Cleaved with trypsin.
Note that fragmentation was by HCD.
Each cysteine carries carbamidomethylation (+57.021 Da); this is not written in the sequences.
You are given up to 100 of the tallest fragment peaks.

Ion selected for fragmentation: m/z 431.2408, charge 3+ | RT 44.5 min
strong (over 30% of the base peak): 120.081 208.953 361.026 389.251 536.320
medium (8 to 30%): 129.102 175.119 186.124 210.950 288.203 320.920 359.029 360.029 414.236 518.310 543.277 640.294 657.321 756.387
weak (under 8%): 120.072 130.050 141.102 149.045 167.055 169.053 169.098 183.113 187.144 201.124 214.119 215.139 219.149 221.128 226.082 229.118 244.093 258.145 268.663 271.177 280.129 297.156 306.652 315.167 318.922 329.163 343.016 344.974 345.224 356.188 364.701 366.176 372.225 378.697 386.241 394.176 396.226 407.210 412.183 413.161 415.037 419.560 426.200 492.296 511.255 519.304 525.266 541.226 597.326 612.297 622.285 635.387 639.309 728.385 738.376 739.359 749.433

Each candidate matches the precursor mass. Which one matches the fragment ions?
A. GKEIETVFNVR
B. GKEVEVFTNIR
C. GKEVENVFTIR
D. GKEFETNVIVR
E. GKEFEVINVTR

Candidate C, GKEVENVFTIR.

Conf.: very high, 99%
Labelled peaks:
175.119	y1
288.203	y2
389.251	y3
536.320	y4
268.663	y4(2+)
635.387	y5
749.433	y6
186.124	b2
315.167	b3
414.236	b4
543.277	b5
657.321	b6
329.163	b6(2+)
756.387	b7
378.697	b7(2+)
271.177	y2-NH3
372.225	y3-NH3
518.310	y4-H2O
169.098	b2-NH3
297.156	b3-H2O
396.226	b4-H2O
525.266	b5-H2O
639.309	b6-H2O
640.294	b6-NH3
738.376	b7-H2O
739.359	b7-NH3
386.241	a4
187.144	int(TI-CO)
201.124	int(EV-CO)
214.119	int(NV)
215.139	int(TI)
226.082	int(EN-H2O)
229.118	int(EV)
244.093	int(EN)
258.145	int(KE)
120.081	Imm-F